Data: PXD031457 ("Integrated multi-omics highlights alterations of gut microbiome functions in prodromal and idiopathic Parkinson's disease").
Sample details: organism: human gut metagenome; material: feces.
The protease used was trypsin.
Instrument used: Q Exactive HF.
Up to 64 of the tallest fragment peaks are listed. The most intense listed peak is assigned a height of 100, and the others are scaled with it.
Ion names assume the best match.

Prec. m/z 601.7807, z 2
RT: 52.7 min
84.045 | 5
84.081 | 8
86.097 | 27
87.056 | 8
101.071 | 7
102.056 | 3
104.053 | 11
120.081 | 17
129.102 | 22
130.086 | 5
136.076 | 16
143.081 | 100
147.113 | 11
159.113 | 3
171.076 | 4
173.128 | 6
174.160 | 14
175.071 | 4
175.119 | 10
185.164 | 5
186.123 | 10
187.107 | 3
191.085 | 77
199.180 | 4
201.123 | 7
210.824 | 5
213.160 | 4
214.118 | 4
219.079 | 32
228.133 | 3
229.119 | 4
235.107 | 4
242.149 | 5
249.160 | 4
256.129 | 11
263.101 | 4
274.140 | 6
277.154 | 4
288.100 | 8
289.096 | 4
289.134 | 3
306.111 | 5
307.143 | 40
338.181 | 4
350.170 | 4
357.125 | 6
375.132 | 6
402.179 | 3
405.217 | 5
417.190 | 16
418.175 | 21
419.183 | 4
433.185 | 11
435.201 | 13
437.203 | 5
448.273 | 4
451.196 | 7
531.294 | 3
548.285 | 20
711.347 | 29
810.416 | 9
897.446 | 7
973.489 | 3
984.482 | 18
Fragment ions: 147.11 y1 +K, 307.14 y2 +C(cam), 435.20 y3 +Q, 548.29 y4 +L, 711.35 y5 +Y, 810.42 y6 +V, 897.45 y7 +S, 984.48 y8 +S, 219.08 b2 +SM, 306.11 b3 +S, 129.10 y1-H2O, 130.09 y1-NH3, 289.13 y2-H2O, 417.19 y3-H2O, 418.18 y3-NH3, 288.10 b3-H2O, 375.13 b4-H2O, 191.09 a2, 159.11 internal SV-CO, 175.07 internal SS, 187.11 internal SV, 242.15 internal LQ, 249.16 internal YL-CO, 256.13 internal SSV-H2O, 274.14 internal SSV, 277.15 internal YL, 289.10 internal QC(cam), 350.17 internal SVY, 402.18 internal LQC(cam), 405.22 internal YLQ, 437.20 internal SSVY, 84.05 imm. Q-NH3, 84.08 imm. K-NH3, 86.10 imm. L/I, 101.07 imm. Q, 104.05 imm. M, 136.08 imm. Y, 419.18 y3-NH3 isotope
Suggested sequence: SMSSVYLQC(cam)K
Estimated confidence: 0.99
Mods: carbamidomethylation on C9
Formula: C50H83N13O17S2
Precursor mass error: -0.2 ppm
Bonds covered: 8 of 9
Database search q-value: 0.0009
Precursor neutral mass: 1201.547 Da
Order not fixed by the main ion series: S1-M2